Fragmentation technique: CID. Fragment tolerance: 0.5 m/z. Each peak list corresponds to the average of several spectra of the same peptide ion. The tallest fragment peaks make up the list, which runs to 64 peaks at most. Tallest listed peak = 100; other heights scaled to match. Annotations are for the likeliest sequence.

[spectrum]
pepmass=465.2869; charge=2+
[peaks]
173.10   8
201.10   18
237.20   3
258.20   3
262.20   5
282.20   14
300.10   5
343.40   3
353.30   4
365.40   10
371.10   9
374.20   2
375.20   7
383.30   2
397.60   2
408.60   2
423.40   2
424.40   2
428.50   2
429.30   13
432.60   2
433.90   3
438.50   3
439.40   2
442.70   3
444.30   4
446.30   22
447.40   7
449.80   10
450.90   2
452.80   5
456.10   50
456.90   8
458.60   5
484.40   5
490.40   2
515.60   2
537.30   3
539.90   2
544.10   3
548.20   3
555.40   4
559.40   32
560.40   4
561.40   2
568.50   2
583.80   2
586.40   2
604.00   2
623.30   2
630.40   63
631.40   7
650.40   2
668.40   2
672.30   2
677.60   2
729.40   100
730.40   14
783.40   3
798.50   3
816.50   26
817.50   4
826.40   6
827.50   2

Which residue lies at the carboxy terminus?
Lysine [K].

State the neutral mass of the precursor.
The calculation (m/z − 1.00728) × 2 returns 928.559 Da.

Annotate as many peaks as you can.
ion	m/z
y2+	262.20
y3+	375.20
y4+	446.30
y5+	559.40
y6+	630.40
y7+	729.40
y7++	365.40
y8+	816.50
b2+	201.10
b4+	371.10
b5+	484.40
b6+	555.40
b8+	783.40
y4-NH3+	429.30
y8-H2O+	798.50
b3-H2O+	282.20
b4-H2O+	353.30
b6-H2O+	537.30
b7-H2O+	650.40
a2+	173.10
p-H2O++	456.10
y4+ 13C	447.40
y5+ 13C	560.40
y6+ 13C	631.40
y7+ 13C	730.40
y8+ 13C	817.50

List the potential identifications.
- ISVAIALDK, 99%

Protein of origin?
Imidazoleglycerol-phosphate dehydratase (his5, P40374), residues 15 to 23.

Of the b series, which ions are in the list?
b2, b4, b5, b6 and b8.

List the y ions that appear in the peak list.
y2, y3, y4, y5, y6, y7 and y8.